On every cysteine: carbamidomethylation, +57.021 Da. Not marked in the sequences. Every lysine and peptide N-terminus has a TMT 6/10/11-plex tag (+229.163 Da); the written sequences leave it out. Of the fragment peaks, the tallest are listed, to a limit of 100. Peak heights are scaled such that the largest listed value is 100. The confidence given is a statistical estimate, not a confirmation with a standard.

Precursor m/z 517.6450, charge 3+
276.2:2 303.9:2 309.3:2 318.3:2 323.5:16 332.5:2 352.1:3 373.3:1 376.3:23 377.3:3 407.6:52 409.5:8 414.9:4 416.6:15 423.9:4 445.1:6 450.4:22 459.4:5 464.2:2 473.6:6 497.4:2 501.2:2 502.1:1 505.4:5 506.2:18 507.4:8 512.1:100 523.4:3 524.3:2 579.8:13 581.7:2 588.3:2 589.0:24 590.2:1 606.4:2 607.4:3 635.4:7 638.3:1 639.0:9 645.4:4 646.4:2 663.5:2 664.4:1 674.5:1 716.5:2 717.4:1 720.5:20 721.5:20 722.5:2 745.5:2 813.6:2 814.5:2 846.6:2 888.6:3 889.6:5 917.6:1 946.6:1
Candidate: YITLPAGTEK
Certainty: confident, 99%
Calculated mass: 1549.9121 Da; Matched intensity: 54%; Bonds covered: 8 of 9; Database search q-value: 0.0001
Explained peaks:
376.3 → y1
505.4 → y2
606.4 → y3
303.9 → y3²⁺
416.6 → y6²⁺
523.4 → y8²⁺
607.4 → b3
720.5 → b4
409.5 → b5²⁺
888.6 → b6
645.4 → y4-H2O
716.5 → y5-H2O
407.6 → y6-H2O²⁺
512.1 → precursor-H2O³⁺
377.3 → y1+i
717.4 → y5-H2O+i

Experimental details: The sample is from Homo sapiens. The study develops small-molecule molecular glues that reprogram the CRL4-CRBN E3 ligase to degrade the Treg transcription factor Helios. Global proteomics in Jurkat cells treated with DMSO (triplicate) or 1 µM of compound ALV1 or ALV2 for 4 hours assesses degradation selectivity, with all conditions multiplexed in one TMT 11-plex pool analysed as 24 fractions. Conditions of this sample: run type: fraction series; strain: Jurkat; material: cells; health: T-cell acute lymphoblastic leukemia cell line; time: 4 hours; tmt channels: vehicle (DMSO) x3, ALV1 1 µM, ALV2 1 µM; fraction: 14. Proteins were digested with trypsin. The measurements used Orbitrap Fusion Lumos as the mass spectrometer and CID for fragmentation. Fragment m/z values are accurate only to about 0.5.